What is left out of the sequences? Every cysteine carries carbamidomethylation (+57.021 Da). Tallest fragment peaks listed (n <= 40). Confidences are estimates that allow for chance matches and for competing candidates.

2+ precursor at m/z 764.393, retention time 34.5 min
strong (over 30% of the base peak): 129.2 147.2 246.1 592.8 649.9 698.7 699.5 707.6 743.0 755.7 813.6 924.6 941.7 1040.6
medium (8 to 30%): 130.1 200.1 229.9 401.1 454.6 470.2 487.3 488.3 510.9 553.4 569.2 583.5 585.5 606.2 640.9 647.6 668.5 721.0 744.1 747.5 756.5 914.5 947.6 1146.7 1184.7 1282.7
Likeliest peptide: [Carbamyl]-ADNGSVQNPDKIVK
Probability correct: 80%
Measured neutral mass: 1526.771 Da
Peak labels: [(129.2, "y(1)-18"), (147.2, "y(1)"), (229.9, "b(2)"), (246.1, "y(2)"), (401.1, "b(4)"), (470.2, "b(5)-18"), (487.3, "y(4)"), (569.2, "b(6)-18"), (585.5, "y(5)-17 or b(11)^2"), (592.8, "y(11)^2"), (640.9, "y(12)-18^2"), (649.9, "y(12)^2"), (699.5, "y(6)"), (707.6, "y(13)^2"), (755.7, "prec-18^2"), (813.6, "y(7)"), (941.7, "y(8)"), (1040.6, "y(9)"), (1184.7, "y(11)"), (1282.7, "b(12)")]

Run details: This one is from Methylorubrum extorquens PA1. Conditions of this sample: strain: PA1; material: bacterial cells; setting: in planta (Arabidopsis thaliana phyllosphere). The proteins had been digested by trypsin. The peptide ions were fragmented by HCD; the mass spectrometer was Orbitrap Fusion. Expect fragment mass errors of up to 0.5 m/z.